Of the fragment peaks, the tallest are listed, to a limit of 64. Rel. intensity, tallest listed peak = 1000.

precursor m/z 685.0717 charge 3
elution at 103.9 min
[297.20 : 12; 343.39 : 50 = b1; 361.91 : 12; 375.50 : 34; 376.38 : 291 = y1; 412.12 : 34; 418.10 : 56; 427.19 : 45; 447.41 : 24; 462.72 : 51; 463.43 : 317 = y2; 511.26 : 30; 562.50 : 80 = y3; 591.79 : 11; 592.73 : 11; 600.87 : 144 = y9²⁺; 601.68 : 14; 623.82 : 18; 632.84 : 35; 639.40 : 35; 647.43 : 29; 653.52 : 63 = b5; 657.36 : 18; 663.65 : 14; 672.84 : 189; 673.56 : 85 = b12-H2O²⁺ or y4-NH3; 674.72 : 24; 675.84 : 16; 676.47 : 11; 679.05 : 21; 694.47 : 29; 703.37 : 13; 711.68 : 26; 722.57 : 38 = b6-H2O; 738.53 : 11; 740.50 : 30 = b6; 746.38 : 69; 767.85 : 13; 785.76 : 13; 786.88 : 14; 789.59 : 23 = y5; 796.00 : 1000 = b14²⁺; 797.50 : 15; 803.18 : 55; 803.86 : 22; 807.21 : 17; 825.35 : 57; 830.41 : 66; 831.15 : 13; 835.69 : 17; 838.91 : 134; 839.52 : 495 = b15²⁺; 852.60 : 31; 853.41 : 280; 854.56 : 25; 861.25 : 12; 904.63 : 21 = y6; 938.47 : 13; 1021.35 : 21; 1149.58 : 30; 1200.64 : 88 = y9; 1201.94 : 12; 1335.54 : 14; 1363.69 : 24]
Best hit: [+229.1629]-LPAAASLPAQDVQVSK[+229.1629] (confident)
Modifications: a TMT 6/10/11-plex tag on the N-terminus and a TMT 6/10/11-plex tag on K16; Molecular formula: C86[13C]8H159N21[15N]2O27; Monoisotopic mass: 2052.1985 Da; Mass error: -2.5 ppm; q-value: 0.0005; Protein match: Ubiquinol-cytochrome c reductase core protein 2a (LOC115576375, A0A671XZB4); Species: Sparus aurata

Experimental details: The sample was prepared from Sparus aurata. Protease for the digest: trypsin. Fragmentation was carried out by CID. Fragments were measured at unit resolution, so match them within 0.5 m/z.